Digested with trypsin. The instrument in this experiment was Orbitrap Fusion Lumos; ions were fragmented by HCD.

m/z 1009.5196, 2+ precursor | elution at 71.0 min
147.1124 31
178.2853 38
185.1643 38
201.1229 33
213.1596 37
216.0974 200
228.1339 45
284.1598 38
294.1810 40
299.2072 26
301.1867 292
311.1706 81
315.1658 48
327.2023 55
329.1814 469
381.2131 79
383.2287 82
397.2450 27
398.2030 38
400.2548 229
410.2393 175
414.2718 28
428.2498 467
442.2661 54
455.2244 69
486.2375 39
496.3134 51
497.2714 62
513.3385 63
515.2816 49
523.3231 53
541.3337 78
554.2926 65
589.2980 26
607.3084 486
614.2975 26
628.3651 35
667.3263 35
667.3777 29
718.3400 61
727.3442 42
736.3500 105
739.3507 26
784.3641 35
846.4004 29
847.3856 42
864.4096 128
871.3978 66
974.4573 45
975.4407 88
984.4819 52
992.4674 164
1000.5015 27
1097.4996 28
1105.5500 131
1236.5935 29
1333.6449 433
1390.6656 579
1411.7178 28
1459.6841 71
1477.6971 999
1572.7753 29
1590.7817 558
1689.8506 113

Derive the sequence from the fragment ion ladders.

The precursor at m/z 1009.5196, charge 2+, has a neutral mass of 2017.025 Da.

y series (read from the C-terminus; start 19.018, water plus a proton):
y1 147.1124: +128.0946 = K
y2 294.1810: +147.0686 = F
y3 381.2131: +87.0321 = S
y5 607.3084: +226.0953 = a gap (could be E + P, in either order)
y6 736.3500: +129.0416 = E
y7 864.4096: +128.0596 = Q
y8 992.4674: +128.0578 = Q
y9 1105.5500: +113.0826 = L/I
y10 1236.5935: +131.0435 = M
y11 1333.6449: +97.0514 = P
y12 1390.6656: +57.0207 = G
y13 1477.6971: +87.0315 = S
y14 1590.7817: +113.0846 = L/I
y15 1689.8506: +99.0689 = V
What remains between the final y ion and the whole peptide (MH+)? 328.18 = a stretch of undetermined residues

b-ion ladder, read starting at the N-terminus, from a single proton (1.007):
b 216.0974: +215.0901 = a gap (could be N + T, or Q + S, in either order)
b 329.1814: +113.0840 = L/I
b 428.2498: +99.0684 = V
b 541.3337: +113.0839 = L/I
b 628.3651: +87.0314 = S
b 1411.7178: +783.3527 = a stretch of undetermined residues

Combined: <215.0901>LVLSGPMLQQE<226.0953>SFK. These steps give only the mass of each gap. I and L are not distinguished.

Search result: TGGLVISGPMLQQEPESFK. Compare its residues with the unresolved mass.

215.0901 Da is TGG, whose residues add up to 215.091.
226.0953 Da is PE, whose residues add up to 226.095.
Peptide mass: 2017.019 Da (calculated).

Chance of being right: 99%
Interpreted peaks: 147.11 -> y1 | 185.16 -> int. LV-CO | 201.12 -> int. IS | 213.16 -> int. LV | 216.10 -> b3 | 228.13 -> int. GGL | 294.18 -> y2 | 301.19 -> a4 | 311.17 -> b4-H2O | 327.20 -> int. GGLV | 329.18 -> b4 | 381.21 -> y3 | 400.25 -> a5 | 410.24 -> b5-H2O | 428.25 -> b5 | 513.34 -> a6 | 523.32 -> b6-H2O | 541.33 -> b6 | 589.30 -> y5-H2O | 607.31 -> y5 | 628.37 -> b7 | 667.33 -> y11^2 | 667.38 -> b8-H2O | 718.34 -> y6-H2O | 727.34 -> int. PMLQQE | 736.35 -> y6 | 739.35 -> y13^2 | 846.40 -> y7-H2O | 847.39 -> y7-NH3 | 864.41 -> y7 | 974.46 -> y8-H2O | 975.44 -> y8-NH3 | 992.47 -> y8 | 1000.50 -> precursor-H2O^2 | 1105.55 -> y9 | 1236.59 -> y10 | 1333.64 -> y11 | 1390.67 -> y12 | 1411.72 -> b14 | 1459.68 -> y13-H2O | 1477.70 -> y13 | 1572.78 -> y14-H2O | 1590.78 -> y14 | 1689.85 -> y15